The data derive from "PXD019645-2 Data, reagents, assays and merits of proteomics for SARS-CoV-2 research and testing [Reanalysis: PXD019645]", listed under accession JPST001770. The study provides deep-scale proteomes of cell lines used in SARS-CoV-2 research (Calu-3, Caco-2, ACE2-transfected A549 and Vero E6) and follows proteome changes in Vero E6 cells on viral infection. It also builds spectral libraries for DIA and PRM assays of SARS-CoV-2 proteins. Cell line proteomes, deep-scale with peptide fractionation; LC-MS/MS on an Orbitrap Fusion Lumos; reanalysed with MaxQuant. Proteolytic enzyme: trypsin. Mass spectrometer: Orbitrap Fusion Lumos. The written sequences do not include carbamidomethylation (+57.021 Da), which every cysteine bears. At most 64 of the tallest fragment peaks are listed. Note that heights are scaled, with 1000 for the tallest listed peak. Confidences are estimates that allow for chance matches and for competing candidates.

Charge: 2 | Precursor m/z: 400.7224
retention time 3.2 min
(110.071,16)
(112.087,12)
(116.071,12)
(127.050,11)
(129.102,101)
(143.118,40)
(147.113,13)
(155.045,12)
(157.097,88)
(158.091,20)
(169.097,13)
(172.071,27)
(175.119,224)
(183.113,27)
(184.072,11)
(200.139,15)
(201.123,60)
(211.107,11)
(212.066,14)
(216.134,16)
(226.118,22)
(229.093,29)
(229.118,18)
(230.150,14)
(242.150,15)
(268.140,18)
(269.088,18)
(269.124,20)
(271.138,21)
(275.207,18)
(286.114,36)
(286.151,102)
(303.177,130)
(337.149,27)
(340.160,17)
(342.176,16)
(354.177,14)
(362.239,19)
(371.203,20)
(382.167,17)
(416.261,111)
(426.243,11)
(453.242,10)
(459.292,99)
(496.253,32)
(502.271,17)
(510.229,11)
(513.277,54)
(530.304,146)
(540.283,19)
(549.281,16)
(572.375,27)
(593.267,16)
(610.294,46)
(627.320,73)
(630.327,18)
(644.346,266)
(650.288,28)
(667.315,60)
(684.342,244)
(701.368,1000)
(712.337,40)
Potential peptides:
- VGNNLQR, probability 99%
Modifications: none | Precursor mass error: +0.2 ppm | Intensity explained: 74% | Cleavages seen: 6 of 6
Peak labels: 112.087 = imm R-NH3 | 129.102 = a2 | 157.097 = b2 | 158.091 = y1-NH3 | 172.071 = internal GN | 175.119 = y1 | 229.093 = internal NN | 242.150 = internal LQ | 271.138 = b3 | 286.114 = internal GNN | 286.151 = y2-NH3 | 303.177 = y2 | 342.176 = internal NNL | 416.261 = y3 | 513.277 = y4-NH3 | 530.304 = y4 | 627.320 = y5-NH3 | 644.346 = y5 | 684.342 = y6-NH3 | 701.368 = y6